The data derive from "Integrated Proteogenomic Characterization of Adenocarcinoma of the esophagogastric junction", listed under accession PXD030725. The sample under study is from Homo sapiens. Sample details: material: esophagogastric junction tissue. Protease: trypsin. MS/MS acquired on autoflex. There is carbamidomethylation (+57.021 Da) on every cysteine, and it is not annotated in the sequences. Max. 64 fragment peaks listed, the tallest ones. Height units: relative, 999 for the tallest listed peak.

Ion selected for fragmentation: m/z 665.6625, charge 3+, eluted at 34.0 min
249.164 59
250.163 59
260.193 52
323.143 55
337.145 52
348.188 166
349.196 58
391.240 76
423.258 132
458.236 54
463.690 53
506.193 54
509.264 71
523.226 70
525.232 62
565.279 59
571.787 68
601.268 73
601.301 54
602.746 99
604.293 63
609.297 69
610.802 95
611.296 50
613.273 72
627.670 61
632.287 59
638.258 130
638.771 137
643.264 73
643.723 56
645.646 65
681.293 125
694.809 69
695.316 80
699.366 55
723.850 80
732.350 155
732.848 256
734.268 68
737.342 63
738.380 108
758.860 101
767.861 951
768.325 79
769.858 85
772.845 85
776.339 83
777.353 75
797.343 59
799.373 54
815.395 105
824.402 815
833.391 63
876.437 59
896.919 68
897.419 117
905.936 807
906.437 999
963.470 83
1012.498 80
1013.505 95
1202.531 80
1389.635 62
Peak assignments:
ion	m/z
y2 +LK	260.193
y3 +Y	423.258
y5 +EW	738.380
y7 +HH	1012.498
y9^2 +HA	610.802
y11^2 +EN	732.350
y12^2 +A	767.861
y13^2 +L	824.402
y14^2 +Y	905.936
y14^3	604.293
b3 +ALY	348.188
y12-H2O^2	758.860
y13-H2O^2	815.395
y14-H2O^2	896.919
y14-NH3^2	897.419
int NHA	323.143
y11^2 M+1	732.848
y14^2 M+1	906.437
y7 M+1	1013.505
Proposed sequence: ALYLAENHAHHEWYLK, probability 0.99
Modifications: none
Molecular formula: C94H131N25O24
Error: -7.1 ppm
Share of listed intensity explained: 62%
Bond coverage: 9 of 15
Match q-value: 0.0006
Source protein: Vacuolar protein sorting-associated protein 11 homolog (VPS11, Q9H270)
Organism: Homo sapiens
Neutral mass: 1993.966 Da
Termini: one end was not made by the enzyme